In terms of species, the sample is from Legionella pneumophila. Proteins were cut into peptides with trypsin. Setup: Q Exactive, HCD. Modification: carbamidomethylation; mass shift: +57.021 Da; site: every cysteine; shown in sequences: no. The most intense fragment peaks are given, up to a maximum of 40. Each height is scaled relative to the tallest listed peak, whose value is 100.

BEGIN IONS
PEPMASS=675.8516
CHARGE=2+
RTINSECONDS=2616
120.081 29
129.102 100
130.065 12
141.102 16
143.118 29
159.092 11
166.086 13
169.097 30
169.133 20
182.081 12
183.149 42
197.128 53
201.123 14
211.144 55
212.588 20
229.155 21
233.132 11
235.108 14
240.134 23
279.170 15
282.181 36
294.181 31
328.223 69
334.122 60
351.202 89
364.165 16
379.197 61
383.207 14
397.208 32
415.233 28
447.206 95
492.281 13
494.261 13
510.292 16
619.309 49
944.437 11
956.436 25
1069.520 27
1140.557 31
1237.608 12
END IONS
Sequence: LPALDEAFAEKF, probability 99%
Chemical formula: C64H95N13O19; Calculated monoisotopic mass: 1349.6867 Da; Taxon: Legionella pneumophila; Observed mass: 1349.689 Da; Specificity: one end was not made by the enzyme; Order not fixed by the main ion series: E6-F8, A9-E10
Interpreted peaks:
* 120.081 = imm(F)
* 166.086 = y1
* 183.149 = a2
* 211.144 = b2
* 282.181 = b3
* 294.181 = y2
* 397.208 = PALD internal
* 492.281 = b5-18
* 494.261 = y4
* 510.292 = b5
* 619.309 = y11^2
* 956.436 = y8
* 1069.520 = y9
* 1140.557 = y10
* 1237.608 = y11